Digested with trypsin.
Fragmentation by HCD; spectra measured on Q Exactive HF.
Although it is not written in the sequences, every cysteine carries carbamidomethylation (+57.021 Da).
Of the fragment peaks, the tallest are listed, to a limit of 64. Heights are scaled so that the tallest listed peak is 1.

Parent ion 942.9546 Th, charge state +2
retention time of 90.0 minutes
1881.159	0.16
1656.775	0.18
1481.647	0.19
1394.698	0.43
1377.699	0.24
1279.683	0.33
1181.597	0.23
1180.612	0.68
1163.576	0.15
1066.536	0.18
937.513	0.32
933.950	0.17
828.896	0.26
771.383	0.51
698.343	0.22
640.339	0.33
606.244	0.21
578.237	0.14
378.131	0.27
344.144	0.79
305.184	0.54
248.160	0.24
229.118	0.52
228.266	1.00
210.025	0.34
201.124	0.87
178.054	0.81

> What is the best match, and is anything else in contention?
DIDFDVNEFRETVGTK - near certain

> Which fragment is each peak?
a2+ at 201.124, b3+ at 344.144, y10+ at 1180.612, y3+ at 305.184, b2+ at 229.118, y13++ at 771.383, y12+ at 1394.698, y11++ at 640.339, y11+ at 1279.683, y8+ at 937.513, DFD internal at 378.131, y14++ at 828.896, y2+ at 248.160, b5+ at 606.244, b12+ at 1481.647, y14+ at 1656.775, y9+ at 1066.536, precursor-H2O++ at 933.950, y10-NH3+ at 1163.576

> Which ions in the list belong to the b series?
b2, b3, b5 and b12.